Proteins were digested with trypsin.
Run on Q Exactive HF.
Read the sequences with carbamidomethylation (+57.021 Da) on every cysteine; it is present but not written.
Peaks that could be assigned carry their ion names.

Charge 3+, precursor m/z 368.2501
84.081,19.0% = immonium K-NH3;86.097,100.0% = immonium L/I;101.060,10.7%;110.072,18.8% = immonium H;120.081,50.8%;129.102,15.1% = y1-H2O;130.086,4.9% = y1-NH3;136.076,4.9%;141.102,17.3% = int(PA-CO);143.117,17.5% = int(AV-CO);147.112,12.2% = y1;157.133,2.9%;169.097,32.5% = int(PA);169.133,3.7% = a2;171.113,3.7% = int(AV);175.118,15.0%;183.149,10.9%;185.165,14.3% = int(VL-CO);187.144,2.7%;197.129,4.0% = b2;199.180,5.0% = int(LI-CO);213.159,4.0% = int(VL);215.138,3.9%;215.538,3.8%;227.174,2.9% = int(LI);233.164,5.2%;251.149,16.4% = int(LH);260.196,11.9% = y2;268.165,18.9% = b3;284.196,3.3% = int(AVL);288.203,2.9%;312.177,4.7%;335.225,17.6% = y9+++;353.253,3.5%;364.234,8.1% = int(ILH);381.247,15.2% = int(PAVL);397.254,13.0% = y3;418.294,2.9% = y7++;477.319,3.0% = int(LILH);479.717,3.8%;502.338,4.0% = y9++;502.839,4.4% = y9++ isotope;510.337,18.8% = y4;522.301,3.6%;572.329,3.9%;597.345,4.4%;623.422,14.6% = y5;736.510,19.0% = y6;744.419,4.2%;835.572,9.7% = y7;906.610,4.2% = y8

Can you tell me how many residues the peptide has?
The peptide is 10 residues long.

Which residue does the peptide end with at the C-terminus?
It is lysine (K).

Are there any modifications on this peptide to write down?
No modifications to list.

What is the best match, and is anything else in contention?
  VPAVLILHLK [secure]